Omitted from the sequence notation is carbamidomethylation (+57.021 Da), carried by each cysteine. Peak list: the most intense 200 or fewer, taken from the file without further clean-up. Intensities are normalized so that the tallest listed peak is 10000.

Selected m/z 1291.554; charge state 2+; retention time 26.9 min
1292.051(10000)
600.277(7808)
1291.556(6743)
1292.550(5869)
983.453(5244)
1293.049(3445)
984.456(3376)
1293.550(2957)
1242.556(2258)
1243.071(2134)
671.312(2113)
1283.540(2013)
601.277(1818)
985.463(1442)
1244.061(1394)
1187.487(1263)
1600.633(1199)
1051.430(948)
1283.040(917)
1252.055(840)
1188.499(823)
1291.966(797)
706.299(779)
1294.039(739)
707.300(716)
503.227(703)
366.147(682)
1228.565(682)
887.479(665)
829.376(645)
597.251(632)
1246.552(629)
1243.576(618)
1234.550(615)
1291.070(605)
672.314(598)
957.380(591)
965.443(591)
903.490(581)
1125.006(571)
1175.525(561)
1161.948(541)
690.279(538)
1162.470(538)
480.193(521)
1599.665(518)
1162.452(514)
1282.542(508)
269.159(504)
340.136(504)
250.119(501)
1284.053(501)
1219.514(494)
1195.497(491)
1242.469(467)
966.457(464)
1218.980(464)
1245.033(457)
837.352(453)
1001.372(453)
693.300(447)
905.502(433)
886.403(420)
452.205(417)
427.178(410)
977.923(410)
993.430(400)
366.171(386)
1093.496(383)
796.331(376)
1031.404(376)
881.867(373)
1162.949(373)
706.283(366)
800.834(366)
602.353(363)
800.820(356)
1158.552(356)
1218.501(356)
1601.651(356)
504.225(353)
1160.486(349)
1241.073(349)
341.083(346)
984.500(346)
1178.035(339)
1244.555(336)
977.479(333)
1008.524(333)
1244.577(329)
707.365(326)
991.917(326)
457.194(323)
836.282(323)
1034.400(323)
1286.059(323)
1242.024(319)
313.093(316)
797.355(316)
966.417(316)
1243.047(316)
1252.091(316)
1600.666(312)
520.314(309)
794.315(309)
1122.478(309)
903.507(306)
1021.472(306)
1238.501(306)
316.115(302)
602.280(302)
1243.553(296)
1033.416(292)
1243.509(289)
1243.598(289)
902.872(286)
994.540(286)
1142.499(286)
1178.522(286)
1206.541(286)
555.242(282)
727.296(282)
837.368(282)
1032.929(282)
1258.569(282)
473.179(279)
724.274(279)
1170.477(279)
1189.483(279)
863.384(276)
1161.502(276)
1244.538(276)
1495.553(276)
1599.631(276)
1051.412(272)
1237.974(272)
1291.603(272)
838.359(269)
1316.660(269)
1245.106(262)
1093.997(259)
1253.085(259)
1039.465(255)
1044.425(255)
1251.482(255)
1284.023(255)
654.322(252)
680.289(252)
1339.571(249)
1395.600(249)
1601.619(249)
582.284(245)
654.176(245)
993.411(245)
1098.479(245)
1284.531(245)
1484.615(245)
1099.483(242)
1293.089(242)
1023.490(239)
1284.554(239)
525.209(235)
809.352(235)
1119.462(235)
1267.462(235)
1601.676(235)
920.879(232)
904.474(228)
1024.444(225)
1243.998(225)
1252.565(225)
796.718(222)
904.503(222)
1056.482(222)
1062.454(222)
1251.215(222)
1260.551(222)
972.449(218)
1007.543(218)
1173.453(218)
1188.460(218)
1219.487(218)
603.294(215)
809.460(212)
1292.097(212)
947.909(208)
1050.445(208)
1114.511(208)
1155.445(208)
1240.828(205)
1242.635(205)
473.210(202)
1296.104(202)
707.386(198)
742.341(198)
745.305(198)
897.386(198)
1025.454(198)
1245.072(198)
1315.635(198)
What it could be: {"YCRPESQEHPEADPGSAAPY[+79.9663]LK": "90%"}
PTMs: phosphorylation on Y20 | Molecular formula: C108H161N30O40PS | Calculated mass: 2581.0945 Da | Share of listed intensity explained: 54% | Bond coverage: 14 of 21 | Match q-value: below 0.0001 | Protein's organism: Homo sapiens
Fragment matches: [(316.115, "internal EAD"), (452.205, "a3"), (480.193, "b3"), (503.227, "y3"), (504.225, "y3 13C"), (525.209, "internal APY[+79.9663]L"), (600.277, "y4"), (601.277, "y4 13C"), (602.280, "y4 13C2"), (671.312, "y5"), (672.314, "y5 13C"), (706.299, "b5"), (707.300, "b5 13C"), (742.341, "y6"), (829.376, "y7"), (886.403, "y8"), (920.879, "b16^2"), (965.443, "y9-18"), (966.417, "y9-17"), (983.453, "y9"), (984.456, "y9 13C"), (985.463, "y9 13C2"), (991.917, "b18^2"), (1033.416, "b8-17"), (1050.445, "b8"), (1098.479, "y10"), (1099.483, "y10 13C"), (1161.948, "b20^2"), (1162.452, "b20^2 13C"), (1162.949, "b20^2 13C2"), (1170.477, "b9-17"), (1187.487, "b9"), (1188.499, "b9 13C"), (1218.501, "b21^2"), (1242.556, "precursor-98^2"), (1282.542, "precursor-18^2"), (1283.040, "precursor-17^2"), (1283.540, "precursor-17^2 13C"), (1291.556, "precursor^2"), (1292.051, "precursor^2 13C"), (1292.550, "precursor^2 13C2"), (1293.049, "precursor^2 13C3"), (1395.600, "y13"), (1484.615, "b12"), (1599.665, "b13"), (1600.666, "b13 13C"), (1601.676, "b13 13C2")]

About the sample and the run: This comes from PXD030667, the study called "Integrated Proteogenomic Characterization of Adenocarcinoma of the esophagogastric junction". Biological source: Homo sapiens. Protease used: trypsin. The mass spectrometer used for acquisition was autoflex.